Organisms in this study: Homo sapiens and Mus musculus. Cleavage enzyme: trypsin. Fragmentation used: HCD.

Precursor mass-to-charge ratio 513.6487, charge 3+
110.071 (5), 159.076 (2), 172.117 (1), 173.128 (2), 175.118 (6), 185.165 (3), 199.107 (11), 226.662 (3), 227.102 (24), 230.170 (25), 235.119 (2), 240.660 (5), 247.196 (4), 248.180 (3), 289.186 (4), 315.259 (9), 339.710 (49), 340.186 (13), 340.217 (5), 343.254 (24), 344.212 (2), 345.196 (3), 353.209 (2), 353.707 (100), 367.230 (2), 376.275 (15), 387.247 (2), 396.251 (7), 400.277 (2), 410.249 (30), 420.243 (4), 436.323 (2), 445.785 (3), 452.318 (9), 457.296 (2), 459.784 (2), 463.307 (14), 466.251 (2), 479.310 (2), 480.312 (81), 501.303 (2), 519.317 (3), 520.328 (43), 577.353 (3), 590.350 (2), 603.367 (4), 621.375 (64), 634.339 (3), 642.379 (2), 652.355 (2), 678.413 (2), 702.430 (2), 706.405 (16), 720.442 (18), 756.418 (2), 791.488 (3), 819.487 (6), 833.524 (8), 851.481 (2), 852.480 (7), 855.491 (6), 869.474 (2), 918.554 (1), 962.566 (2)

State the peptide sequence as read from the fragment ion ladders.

The precursor is at m/z 513.6487, its charge is 3+, and its neutral mass is 1537.924 Da.

Reading from the C-terminal end, the y series starts at water plus a proton (19.018):
y1 376.275: +357.257 = K(+229.16)
y2 463.307: +87.032 = S
y3 520.328: +57.021 = G
y4 621.375: +101.047 = T
y5 720.442: +99.067 = V
y6 833.524: +113.082 = L/I
y7 962.566: +129.042 = E
From: last y ion; to: whole peptide (MH+); difference: 576.37 = an unassigned stretch

Reading the b ions from the N-terminus, with a proton (1.007) as the start:
b1 343.254: +342.247 = L/I with the terminal +229.16
b2 480.312: +137.058 = H
b4 706.405: +226.093 = possibly E + P (order not shown)
b5 819.487: +113.082 = L/I
b6 918.554: +99.067 = V

The complement of y 962.566 lies 97.06 from b 480.312: P

Record: peptide [TMT6plex]-IHPELVTGSK[TMT6plex], matched; mass 1537.923 Da, calculated. The masses do not tell L from I, so that choice is not read from the ladders.

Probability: 99%
Ions assigned: 376.275 is y1, 463.307 is y2, 520.328 is y3, 621.375 is y4, 720.442 is y5, 833.524 is y6, 962.566 is y7, 343.254 is b1, 480.312 is b2, 240.660 is b2++, 289.186 is b3++, 706.405 is b4, 353.707 is b4++, 819.487 is b5, 410.249 is b5++, 918.554 is b6, 459.784 is b6++, 603.367 is y4-H2O, 702.430 is y5-H2O, 501.303 is b7-H2O++, 315.259 is a1, 452.318 is a2, 678.413 is a4, 159.076 is int TG, 199.107 is int PE-CO, 227.102 is int PE, 235.119 is int HP, 340.186 is int PEL, 110.071 is H immonium, 230.170 is whole tag